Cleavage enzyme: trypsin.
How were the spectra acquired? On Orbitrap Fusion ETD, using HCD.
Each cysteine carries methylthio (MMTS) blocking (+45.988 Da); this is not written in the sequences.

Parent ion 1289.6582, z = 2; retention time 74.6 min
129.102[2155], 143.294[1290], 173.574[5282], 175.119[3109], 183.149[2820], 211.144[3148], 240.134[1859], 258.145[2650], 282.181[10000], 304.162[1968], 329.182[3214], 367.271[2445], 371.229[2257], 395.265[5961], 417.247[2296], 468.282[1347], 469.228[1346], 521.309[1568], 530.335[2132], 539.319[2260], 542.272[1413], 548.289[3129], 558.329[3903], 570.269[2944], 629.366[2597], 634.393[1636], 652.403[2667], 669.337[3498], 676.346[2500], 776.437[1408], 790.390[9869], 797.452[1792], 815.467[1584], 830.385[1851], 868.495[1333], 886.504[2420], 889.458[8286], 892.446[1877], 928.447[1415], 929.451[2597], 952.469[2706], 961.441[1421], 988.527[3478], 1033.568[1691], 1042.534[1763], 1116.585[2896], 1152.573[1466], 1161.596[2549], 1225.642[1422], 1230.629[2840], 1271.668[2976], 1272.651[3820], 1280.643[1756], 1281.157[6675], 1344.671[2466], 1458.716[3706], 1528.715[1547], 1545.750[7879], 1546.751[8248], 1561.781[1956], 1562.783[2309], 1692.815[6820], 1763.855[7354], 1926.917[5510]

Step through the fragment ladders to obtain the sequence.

With m/z 1289.6582 and charge 2+, the precursor has a neutral mass of 2577.302 Da.

Here is the y series, read from the C-terminus and starting from water plus a proton (19.018):
y1 175.119: +156.101 = R
y2 304.162: +129.043 = E
y3 417.247: +113.085 = L/I
y4 548.289: +131.042 = M
y5 676.346: +128.057 = Q
y6 790.390: +114.044 = N
y7 889.458: +99.068 = V
y8 988.527: +99.069 = V
y9 1116.585: +128.058 = Q
y10 1230.629: +114.044 = N
y11 1344.671: +114.042 = N
y12 1458.716: +114.045 = N
y13 1545.750: +87.034 = S
y14 1692.815: +147.065 = F
y15 1763.855: +71.040 = A
y16 1926.917: +163.062 = Y
From the final y ion to the whole peptide (MH+): 651.39 = a gap, not read here

b fragments, read from the N-terminus, starting with one proton (1.007):
b2 258.145: +257.138 = a gap, perhaps E + K, or R + T
b4 468.282: +210.137 = a gap, perhaps L/I + P
b5 539.319: +71.037 = A
b6 652.403: +113.084 = L/I
b7 815.467: +163.064 = Y
b8 886.504: +71.037 = A
b9 1033.568: +147.064 = F

Partial sequence: {257.138}{210.137}ALYAFSNNNQVVNQMLER. Mass does not tell L from I, so L stands for either.

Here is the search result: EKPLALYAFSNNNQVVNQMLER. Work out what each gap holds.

257.138: EK, 257.138 by calculation
210.137: PL, 210.137 by calculation
The whole peptide comes to 2577.301 Da, against 2577.302 measured.

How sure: 0.99
Annotated peaks:
| m/z | ion |
|---|---|
| 175.119 | y(1) |
| 183.149 | int PL-28 |
| 211.144 | int PL |
| 240.134 | b(2)-18 |
| 258.145 | b(2) |
| 282.181 | int PLA |
| 304.162 | y(2) |
| 395.265 | int PLAL |
| 417.247 | y(3) |
| 468.282 | b(4) |
| 521.309 | b(5)-18 |
| 539.319 | b(5) |
| 548.289 | y(4) |
| 558.329 | int PLALY |
| 629.366 | int PLALYA |
| 634.393 | b(6)-18 |
| 652.403 | b(6) |
| 676.346 | y(5) |
| 790.390 | y(6) |
| 797.452 | b(7)-18 |
| 815.467 | b(7) |
| 868.495 | b(8)-18 |
| 886.504 | b(8) |
| 889.458 | y(7) |
| 988.527 | y(8) |
| 1033.568 | b(9) |
| 1116.585 | y(9) |
| 1152.573 | y(20)-17^2 |
| 1230.629 | y(10) |
| 1281.157 | parent-17^2 |
| 1344.671 | y(11) |
| 1458.716 | y(12) |
| 1528.715 | y(13)-17 |
| 1545.750 | y(13) |
| 1546.751 | y(13)+i |
| 1692.815 | y(14) |
| 1763.855 | y(15) |
| 1926.917 | y(16) |